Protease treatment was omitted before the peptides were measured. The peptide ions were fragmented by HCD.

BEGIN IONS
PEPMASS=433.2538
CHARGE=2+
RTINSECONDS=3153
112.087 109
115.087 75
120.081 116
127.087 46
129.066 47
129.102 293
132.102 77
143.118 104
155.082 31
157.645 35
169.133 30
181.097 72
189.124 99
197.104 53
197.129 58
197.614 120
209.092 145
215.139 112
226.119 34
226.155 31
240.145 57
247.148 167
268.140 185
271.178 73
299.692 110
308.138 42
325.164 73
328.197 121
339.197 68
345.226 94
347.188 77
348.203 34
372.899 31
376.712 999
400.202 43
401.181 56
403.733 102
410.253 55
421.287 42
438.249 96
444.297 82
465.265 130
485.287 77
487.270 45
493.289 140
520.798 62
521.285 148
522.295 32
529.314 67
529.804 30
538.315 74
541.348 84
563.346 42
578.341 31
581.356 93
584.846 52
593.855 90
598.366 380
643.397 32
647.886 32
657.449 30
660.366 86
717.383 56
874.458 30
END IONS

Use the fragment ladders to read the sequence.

Precursor record: m/z 433.2538 | charge 2+ | neutral mass 864.493 Da.

From a start of water plus a proton (19.018), the y ions read from the C-terminal end:
y1 132.102: +113.084 = L/I
y2 189.124: +57.022 = G
y3 345.226: +156.102 = R
y4 444.297: +99.071 = V
y5 541.348: +97.051 = P
y6 598.366: +57.018 = G
Gap between the last y ion and the whole peptide (MH+): 267.13 = residues not identified by this step

Reading from the N-terminal end, the b series starts at a proton (1.007):
b(n) 268.140: +267.133 = residues not identified by this step
b(n) 325.164: +57.024 = G
b(n) 521.285: +196.121 = a mass that would fit P + V
Difference between MH+ less water and the last b ion: 326.20 = residues not identified by this step

These steps get as far as [267.133]GPVRGL, leaving the gaps open. Each L may be isoleucine.

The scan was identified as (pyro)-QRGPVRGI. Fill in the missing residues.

267.133 Da is (pyro)-QR, whose residues add up to 267.133.
Whole peptide: calculated 864.493 Da, measured 864.493.

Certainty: very strong, 99%
Assignments: 112.087 is immonium R-NH3; 132.102 is y1; 189.124 is y2; 240.145 is a2; 268.140 is b2; 271.178 is y5++; 299.692 is y6++; 308.138 is b3-NH3; 325.164 is b3; 328.197 is y3-NH3; 339.197 is b6++; 345.226 is y3; 410.253 is internal RGPV; 444.297 is y4; 493.289 is a5; 521.285 is b5; 541.348 is y5; 598.366 is y6; 660.366 is b6-NH3; 717.383 is b7-NH3